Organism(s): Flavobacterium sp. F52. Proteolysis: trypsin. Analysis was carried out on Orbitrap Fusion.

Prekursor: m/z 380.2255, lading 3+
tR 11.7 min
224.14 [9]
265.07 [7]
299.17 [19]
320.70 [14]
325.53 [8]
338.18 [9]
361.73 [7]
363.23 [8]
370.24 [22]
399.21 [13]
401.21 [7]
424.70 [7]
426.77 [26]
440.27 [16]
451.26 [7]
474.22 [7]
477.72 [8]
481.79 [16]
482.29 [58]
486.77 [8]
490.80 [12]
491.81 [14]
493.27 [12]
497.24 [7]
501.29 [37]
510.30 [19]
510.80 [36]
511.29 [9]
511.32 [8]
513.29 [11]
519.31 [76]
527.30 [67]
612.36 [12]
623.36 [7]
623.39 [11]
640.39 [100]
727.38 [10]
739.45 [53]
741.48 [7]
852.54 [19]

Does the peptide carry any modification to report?
No reportable modification.

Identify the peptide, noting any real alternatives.
TGQLVLSHRK (very strong)

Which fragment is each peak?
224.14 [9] ?
265.07 [7] ?
299.17 [19] int GQL
320.70 [14] y5(2+)
325.53 [8] ?
338.18 [9] int LSH
361.73 [7] ?
363.23 [8] ?
370.24 [22] y6(2+)
399.21 [13] ?
401.21 [7] ?
424.70 [7] ?
426.77 [26] y7(2+)
440.27 [16] y3
451.26 [7] ?
474.22 [7] ?
477.72 [8] ?
481.79 [16] y8-H2O(2+)
482.29 [58] y8-NH3(2+)
486.77 [8] ?
490.80 [12] y8(2+)
491.81 [14] ?
493.27 [12] ?
497.24 [7] ?
501.29 [37] ?
510.30 [19] y9-H2O(2+)
510.80 [36] y9-NH3(2+)
511.29 [9] ?
511.32 [8] ?
513.29 [11] ?
519.31 [76] y9(2+)
527.30 [67] y4
612.36 [12] b6
623.36 [7] y5-NH3
623.39 [11] ?
640.39 [100] y5
727.38 [10] ?
739.45 [53] y6
741.48 [7] ?
852.54 [19] y7

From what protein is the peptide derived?
30S ribosomal protein S1 (NU08_2357, A0A444VYS3, Flavobacterium anhuiense), residues 104 to 113; the same sequence is also encoded elsewhere (other genes: 1).